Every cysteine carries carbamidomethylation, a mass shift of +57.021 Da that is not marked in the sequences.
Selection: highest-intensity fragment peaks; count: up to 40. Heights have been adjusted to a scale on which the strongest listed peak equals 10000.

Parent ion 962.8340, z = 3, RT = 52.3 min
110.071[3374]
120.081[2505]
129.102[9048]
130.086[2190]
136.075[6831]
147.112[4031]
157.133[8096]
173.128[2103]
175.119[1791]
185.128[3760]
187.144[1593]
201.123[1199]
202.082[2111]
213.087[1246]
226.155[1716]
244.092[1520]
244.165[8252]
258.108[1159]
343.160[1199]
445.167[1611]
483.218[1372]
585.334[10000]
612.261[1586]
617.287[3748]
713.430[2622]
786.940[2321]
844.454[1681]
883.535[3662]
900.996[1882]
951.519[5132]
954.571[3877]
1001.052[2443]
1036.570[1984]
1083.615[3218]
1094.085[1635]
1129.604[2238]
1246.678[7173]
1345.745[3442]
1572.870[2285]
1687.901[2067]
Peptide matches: {"AISNNEADAVTLDGGLVYEAGLKPNNLK": 0.99}
Modifications: none
Chemical formula: C125H204N34O44
Monoisotopic mass: 2885.4771 Da
Intensity explained: 89%
Bonds covered: 17 of 27
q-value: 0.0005
Measured neutral mass: 2885.480 Da
Annotated peaks:
110.071[3374] unassigned
120.081[2505] unassigned
129.102[9048] y1-H2O
130.086[2190] y1-NH3
136.075[6831] immonium Y
147.112[4031] y1
157.133[8096] a2
173.128[2103] internal-IS-CO
175.119[1791] unassigned
185.128[3760] b2
187.144[1593] unassigned
201.123[1199] internal-IS
202.082[2111] internal-SN
213.087[1246] unassigned
226.155[1716] internal-KP
244.092[1520] internal-NE
244.165[8252] a3
258.108[1159] internal-ADA
343.160[1199] internal-LDGG
445.167[1611] internal-SNNE
483.218[1372] b5-NH3
585.334[10000] y5
612.261[1586] b6-NH3
617.287[3748] unassigned
713.430[2622] y6
786.940[2321] y15²⁺
844.454[1681] y16²⁺
883.535[3662] y8
900.996[1882] y17²⁺
951.519[5132] y18²⁺
954.571[3877] y9
1001.052[2443] y19²⁺
1036.570[1984] y20²⁺
1083.615[3218] y10
1094.085[1635] y21²⁺
1129.604[2238] y22²⁺
1246.678[7173] y11
1345.745[3442] y12
1572.870[2285] y15
1687.901[2067] y16

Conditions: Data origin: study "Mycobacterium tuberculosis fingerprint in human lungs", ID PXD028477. Species listed for the study: Homo sapiens and Mycobacterium tuberculosis H37Rv. Sample conditions: material: exhaled breath condensate; extract: total protein, trypsin digest. enzyme=trypsin. Tandem mass spectra were obtained on Q Exactive HF-X.